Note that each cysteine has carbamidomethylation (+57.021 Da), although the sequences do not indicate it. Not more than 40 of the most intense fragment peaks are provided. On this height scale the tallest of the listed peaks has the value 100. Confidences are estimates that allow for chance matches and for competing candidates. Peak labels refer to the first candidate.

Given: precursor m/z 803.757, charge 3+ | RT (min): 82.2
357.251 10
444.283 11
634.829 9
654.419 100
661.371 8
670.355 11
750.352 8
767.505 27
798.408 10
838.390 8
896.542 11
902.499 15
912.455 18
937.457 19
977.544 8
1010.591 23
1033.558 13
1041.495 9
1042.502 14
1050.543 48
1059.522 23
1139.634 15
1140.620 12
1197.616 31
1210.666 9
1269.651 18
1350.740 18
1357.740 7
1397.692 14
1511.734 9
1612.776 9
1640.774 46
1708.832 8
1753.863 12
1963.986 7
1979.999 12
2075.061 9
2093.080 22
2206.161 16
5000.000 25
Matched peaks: 654.419 = y(6) | 1050.543 = b(10) | 1197.616 = b(11) | 767.505 = y(7) | 1010.591 = y(9) | 937.457 = b(9) | 896.542 = y(8) | 444.283 = y(4) | 357.251 = y(3) | 838.390 = b(8)
First choice: SPGVHCISVLFSDNEIPISPLK
Posterior probability: 0.90
Elemental formula: C108H173N27O33S; Order not shown by the fragments: S1-S8, S12-D13, P17-I18, P20-K22

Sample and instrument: Origin (species): Adineta vaga. Recorded for this sample: material: whole animal soluble protein extract. Digestion enzyme: trypsin. Instrument | timsTOF Pro.